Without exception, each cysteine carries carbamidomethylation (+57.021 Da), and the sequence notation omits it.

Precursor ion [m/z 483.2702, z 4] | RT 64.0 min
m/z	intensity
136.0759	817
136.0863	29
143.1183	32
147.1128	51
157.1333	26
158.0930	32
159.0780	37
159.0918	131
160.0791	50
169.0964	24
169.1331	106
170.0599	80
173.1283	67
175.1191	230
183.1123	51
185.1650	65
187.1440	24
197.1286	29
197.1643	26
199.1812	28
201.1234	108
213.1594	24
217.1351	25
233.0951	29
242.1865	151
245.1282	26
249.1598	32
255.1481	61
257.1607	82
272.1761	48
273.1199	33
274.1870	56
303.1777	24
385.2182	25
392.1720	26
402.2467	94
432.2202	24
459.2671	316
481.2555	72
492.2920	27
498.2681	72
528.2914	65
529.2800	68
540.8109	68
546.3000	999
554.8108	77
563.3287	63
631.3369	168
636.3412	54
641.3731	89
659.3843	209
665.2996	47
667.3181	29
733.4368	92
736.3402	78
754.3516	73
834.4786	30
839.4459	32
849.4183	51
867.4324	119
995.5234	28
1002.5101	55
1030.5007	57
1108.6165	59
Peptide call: LKPFVHDASLYLSGQVR, probability 99%
Molecular formula: C89H140N24O24
Monoisotopic mass: 1929.0472 Da
Share of listed intensity explained: 66%
Bond coverage: 9 of 16
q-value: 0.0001
From protein: Adenylosuccinate synthetase (purA, Q1D936)
Organism: Myxococcus xanthus
Measured neutral mass: 1929.052 Da
Fragment annotation:
- imm(Y), 136.0759
- y(1)-NH3, 158.0930
- int AS, 159.0780
- int SL-CO, 173.1283
- y(1), 175.1191
- int SL-H2O, 183.1123
- int SL, 201.1234
- int PF-CO, 217.1351
- b(2), 242.1865
- int PF, 245.1282
- y(2)-NH3, 257.1607
- int SGQ, 273.1199
- y(2), 274.1870
- y(3)-NH3, 385.2182
- y(3), 402.2467
- y(4), 459.2671
- int PFVH, 481.2555
- b(9)++, 498.2681
- y(5)-H2O, 528.2914
- y(5), 546.3000
- b(10)++, 554.8108
- b(11)++, 636.3412
- y(6)-H2O, 641.3731
- y(6), 659.3843
- int PFVHDA, 667.3181
- b(9), 995.5234
- b(10), 1108.6165

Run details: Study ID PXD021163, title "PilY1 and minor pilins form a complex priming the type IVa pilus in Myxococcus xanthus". The sample material stems from Myxococcus xanthus DK 1622. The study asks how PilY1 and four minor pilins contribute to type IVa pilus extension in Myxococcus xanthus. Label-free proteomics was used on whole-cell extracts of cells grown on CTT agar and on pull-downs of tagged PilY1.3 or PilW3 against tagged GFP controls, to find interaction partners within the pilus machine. Sample conditions: strain: DK1622 derivative. For digestion, trypsin was used. These spectra were measured on Q Exactive.